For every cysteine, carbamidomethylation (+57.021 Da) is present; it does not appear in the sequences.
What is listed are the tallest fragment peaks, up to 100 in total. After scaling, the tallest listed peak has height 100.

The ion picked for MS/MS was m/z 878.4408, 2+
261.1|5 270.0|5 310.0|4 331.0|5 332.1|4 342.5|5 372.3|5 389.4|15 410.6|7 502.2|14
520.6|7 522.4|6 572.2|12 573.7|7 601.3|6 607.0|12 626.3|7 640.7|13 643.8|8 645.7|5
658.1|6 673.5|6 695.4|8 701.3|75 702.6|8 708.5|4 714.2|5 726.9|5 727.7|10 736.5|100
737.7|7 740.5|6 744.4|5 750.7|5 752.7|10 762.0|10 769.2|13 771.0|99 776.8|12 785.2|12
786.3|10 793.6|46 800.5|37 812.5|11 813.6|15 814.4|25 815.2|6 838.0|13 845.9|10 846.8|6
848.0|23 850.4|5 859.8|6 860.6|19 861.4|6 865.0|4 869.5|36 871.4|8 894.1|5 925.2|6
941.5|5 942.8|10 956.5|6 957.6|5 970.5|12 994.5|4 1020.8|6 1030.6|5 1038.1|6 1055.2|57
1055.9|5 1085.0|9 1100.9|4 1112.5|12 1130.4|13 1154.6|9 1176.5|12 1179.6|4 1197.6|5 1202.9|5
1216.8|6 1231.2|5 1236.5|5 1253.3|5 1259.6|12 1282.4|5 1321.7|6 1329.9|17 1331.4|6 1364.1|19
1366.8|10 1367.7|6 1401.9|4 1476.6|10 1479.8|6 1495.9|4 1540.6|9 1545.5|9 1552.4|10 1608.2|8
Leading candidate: GINPDECVAVGAAIQGGK (prob. 99%)
Chemical formula: C73H122N22O26S
Theoretical neutral mass: 1754.8621 Da
Intensity explained: 39%
Cleavages seen: 13 of 17
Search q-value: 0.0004
Residues whose order the peaks leave open: G1-I2, P4-D5, G17-K18
Fragment ions: 261.1 = y3, 372.3 = y4-NH3, 389.4 = y4, 502.2 = y5, 701.3 = y8, 736.5 = y15++, 769.2 = b7-NH3, 793.6 = y16++, 800.5 = y9, 869.5 = precursor-H2O++, 871.4 = y10, 956.5 = b9, 970.5 = y11, 1055.2 = b10, 1112.5 = b11, 1130.4 = y12, 1236.5 = b13-H2O, 1259.6 = y13, 1552.4 = b16

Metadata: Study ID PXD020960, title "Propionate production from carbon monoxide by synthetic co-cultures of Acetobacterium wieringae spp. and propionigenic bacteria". Species listed for the study: Acetobacterium wieringae and Anaerotignum neopropionicum DSM 3847. Proteins were subjected to digestion with trypsin. MS2 spectra: CID, acquired on LTQ Orbitrap. Fragment m/z values are accurate only to about 0.5.